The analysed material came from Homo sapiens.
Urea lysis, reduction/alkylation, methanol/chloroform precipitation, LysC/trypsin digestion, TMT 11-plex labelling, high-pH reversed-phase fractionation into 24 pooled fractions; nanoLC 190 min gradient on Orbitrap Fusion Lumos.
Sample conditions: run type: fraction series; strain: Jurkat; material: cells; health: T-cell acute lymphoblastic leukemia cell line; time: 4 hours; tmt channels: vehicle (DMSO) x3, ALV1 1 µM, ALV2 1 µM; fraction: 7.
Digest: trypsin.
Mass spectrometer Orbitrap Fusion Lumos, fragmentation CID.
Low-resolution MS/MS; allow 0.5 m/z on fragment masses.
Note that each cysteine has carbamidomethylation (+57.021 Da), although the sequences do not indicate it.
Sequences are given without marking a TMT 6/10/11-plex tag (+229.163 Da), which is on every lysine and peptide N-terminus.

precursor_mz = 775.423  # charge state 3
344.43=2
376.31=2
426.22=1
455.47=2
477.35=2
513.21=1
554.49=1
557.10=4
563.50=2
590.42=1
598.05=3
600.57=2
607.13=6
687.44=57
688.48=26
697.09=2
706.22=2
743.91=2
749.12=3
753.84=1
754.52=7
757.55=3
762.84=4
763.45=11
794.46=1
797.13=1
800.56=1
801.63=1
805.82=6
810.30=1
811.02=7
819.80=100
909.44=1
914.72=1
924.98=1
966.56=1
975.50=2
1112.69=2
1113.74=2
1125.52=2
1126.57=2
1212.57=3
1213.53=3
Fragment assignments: y1 = 376.31, y4 = 687.44, y4²⁺ = 344.43, y8²⁺ = 557.10, b6²⁺ = 455.47, b8²⁺ = 563.50, b9 = 1212.57, b9²⁺ = 607.13, b11²⁺ = 706.22, b12²⁺ = 762.84, b13²⁺ = 819.80, y4 iso1 = 688.48, b9 iso1 = 1213.53
Possible peptides:
1. QEGHLDSESPTNIPLTK (0.99)
Molecular formula: C95[13C]8H168N24[15N]2O34
Share of listed intensity explained: 75%
Protein: Pleckstrin homology domain-containing family G member 2 (PLEKHG2, Q9H7P9)
Location: 1041-1057
Taxon: Homo sapiens
Order not shown by the fragments: Q1-D6, S7-E8, P10-T11, P14-T16